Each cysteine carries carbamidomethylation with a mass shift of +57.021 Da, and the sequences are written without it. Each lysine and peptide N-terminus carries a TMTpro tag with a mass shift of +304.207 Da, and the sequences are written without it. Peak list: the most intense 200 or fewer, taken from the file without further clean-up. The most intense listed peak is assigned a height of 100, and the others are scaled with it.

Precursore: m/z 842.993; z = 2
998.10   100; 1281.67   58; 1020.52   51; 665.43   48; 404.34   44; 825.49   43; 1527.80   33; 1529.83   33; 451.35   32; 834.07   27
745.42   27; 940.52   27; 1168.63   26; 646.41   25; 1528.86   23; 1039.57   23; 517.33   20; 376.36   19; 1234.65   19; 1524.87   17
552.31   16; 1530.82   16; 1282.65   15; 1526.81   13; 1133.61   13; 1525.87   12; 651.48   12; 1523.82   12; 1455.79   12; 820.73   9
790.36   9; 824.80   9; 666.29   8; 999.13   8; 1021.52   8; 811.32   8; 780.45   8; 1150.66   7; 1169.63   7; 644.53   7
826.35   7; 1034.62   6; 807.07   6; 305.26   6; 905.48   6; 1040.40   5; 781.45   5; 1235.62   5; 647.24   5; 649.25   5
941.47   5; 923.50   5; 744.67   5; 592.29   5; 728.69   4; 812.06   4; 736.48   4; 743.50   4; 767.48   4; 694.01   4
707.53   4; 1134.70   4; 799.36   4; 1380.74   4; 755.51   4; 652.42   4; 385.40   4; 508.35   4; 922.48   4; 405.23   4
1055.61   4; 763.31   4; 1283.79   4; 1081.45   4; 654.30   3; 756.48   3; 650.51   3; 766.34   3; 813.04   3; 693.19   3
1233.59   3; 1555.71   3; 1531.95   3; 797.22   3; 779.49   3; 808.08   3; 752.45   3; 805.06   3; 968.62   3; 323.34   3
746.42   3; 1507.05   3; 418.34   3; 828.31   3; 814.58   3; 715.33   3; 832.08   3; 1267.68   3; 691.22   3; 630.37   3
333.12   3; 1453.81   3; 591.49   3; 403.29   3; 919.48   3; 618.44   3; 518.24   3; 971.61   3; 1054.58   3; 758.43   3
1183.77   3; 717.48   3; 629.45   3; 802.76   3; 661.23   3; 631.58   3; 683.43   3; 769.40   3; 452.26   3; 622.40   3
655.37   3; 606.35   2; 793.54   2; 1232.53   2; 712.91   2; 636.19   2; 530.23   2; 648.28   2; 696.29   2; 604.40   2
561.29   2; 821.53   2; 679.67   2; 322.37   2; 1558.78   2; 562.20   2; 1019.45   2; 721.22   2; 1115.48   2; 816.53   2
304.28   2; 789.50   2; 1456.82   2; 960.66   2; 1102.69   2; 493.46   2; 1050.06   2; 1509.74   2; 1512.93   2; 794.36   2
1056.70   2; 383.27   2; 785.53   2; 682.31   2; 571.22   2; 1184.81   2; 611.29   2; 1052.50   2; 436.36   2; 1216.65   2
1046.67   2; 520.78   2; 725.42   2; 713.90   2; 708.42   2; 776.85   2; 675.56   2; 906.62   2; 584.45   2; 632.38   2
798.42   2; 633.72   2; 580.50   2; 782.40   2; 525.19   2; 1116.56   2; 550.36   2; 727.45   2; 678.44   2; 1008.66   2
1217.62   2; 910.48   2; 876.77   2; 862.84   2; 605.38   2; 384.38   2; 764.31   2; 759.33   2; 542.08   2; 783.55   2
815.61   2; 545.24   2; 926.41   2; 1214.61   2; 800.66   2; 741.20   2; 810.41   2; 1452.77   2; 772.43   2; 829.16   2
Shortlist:
1. VIEVCDLTK | confident
PTMs: only the fixed ones; Molecular formula: C62[13C]14H131N13[15N]4O22S; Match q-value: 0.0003; Source protein: Phagosome assembly factor 1 (PHAF1, Q9BSU1); Residues: 78-86; Taxon: Homo sapiens
Peak annotations:
mz,ion
1281.67,y8
1020.52,b6
665.43,y3
404.34,b1
451.35,y1
834.07,parent-H2O^2
745.42,b4
940.52,y5
1168.63,y7
646.41,b3
1039.57,y6
517.33,b2
376.36,a1
1234.65,b8
552.31,y2
1282.65,y8+i
1133.61,b7
666.29,y3+i
780.45,y4
1169.63,y7+i
905.48,b5
1040.40,y6+i
1235.62,b8+i
647.24,b3+i
941.47,y5+i
923.50,y5-NH3
1134.70,b7+i
922.48,y5-H2O
405.23,b1+i
746.42,b4+i
618.44,a3
518.24,b2+i
452.26,y1+i
1216.65,b8-H2O
906.62,b5+i
727.45,b4-H2O
1217.62,b8-H2O+i

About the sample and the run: The sample is from Homo sapiens. The sample: strain: HEK293; material: streptavidin pulldown of cell lysate; extract: biotinylated proteins (BASU proximity labelling, streptavidin enrichment); mixed conditions: ZIKV sfRNA-BoxB or control RNA motif, Zika virus or mock infection. Enzyme: trypsin. The peptide ions were fragmented by CID; the mass spectrometer was Q Exactive HF. Fragment tolerance: 0.5 m/z.